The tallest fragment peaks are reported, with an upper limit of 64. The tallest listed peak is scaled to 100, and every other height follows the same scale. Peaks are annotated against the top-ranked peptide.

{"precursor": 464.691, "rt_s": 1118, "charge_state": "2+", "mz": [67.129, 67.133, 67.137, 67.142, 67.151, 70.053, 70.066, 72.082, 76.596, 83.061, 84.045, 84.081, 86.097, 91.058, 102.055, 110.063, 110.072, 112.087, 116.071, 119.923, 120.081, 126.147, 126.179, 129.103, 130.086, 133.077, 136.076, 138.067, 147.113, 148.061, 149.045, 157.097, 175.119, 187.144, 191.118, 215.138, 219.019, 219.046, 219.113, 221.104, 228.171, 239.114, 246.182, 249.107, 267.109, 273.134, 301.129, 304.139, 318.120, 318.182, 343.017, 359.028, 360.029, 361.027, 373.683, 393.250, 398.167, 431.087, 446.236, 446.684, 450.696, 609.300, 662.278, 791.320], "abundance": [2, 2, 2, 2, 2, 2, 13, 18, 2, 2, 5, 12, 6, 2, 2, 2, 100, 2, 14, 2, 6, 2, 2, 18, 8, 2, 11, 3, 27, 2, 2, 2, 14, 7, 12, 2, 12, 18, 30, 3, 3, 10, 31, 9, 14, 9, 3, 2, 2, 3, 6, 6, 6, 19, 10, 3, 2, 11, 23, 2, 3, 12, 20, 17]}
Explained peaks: 175.12 is y1 +R | 662.28 is y5 | 791.32 is y6 +E | 267.11 is b2 +HE | 239.11 is a2 | 84.05 is E-H2O immonium | 102.06 is E immonium | 110.07 is H immonium | 112.09 is R-NH3 immonium
Proposed sequence: HENEDER - fair

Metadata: Species sampled: Drosophila melanogaster. Sample details: material: flight muscle. enzyme=trypsin. Precursors were fragmented using HCD; instrument: Q Exactive HF.